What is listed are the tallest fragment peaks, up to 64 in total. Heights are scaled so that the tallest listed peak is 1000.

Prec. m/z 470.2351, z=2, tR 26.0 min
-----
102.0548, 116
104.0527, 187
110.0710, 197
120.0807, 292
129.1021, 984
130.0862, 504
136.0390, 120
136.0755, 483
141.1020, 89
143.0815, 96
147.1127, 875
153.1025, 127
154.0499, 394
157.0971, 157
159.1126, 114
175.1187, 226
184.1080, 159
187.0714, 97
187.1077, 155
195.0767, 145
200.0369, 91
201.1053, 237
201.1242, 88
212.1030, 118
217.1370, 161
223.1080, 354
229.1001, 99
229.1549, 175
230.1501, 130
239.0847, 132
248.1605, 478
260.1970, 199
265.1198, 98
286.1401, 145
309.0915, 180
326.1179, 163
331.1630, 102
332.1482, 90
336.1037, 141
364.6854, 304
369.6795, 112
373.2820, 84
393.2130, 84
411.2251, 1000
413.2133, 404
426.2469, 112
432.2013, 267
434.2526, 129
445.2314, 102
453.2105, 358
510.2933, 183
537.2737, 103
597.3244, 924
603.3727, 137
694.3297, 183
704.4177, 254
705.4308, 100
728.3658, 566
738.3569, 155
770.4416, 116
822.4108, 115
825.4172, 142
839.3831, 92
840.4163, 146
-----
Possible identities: {"NPMSVYTK": 0.99}
Modified residues: none; Theoretical neutral mass: 938.4532 Da; Precursor mass error: +2.7 ppm; Explained intensity: 57%; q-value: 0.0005; Observed mass: 938.456 Da
Labelled peaks: y1 at 147.1127 | y2 at 248.1605 | y3 at 411.2251 | y4 at 510.2933 | y5 at 597.3244 | y6 at 728.3658 | y6^2 at 364.6854 | y7 at 825.4172 | y7^2 at 413.2133 | b2 at 212.1030 | y1-H2O at 129.1021 | y1-NH3 at 130.0862 | y2-H2O at 230.1501 | y3-H2O at 393.2130 | b2-NH3 at 195.0767 | b3-NH3 at 326.1179 | a2 at 184.1080 | int SV-CO at 159.1126 | int SV at 187.1077 | int PM-CO at 201.1053 | int PM at 229.1001 | int YT at 265.1198 | immonium M at 104.0527 | immonium Y at 136.0755

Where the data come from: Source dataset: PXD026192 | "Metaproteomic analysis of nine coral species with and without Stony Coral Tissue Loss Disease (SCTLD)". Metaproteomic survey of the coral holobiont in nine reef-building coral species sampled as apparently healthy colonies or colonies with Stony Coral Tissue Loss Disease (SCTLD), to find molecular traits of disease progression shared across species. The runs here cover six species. Conditions of this sample: organism: Pseudodiploria clivosa; material: coral nubbin (tissue with skeleton). Peptides were produced with trypsin as the protease. Instrument | Orbitrap Fusion Lumos.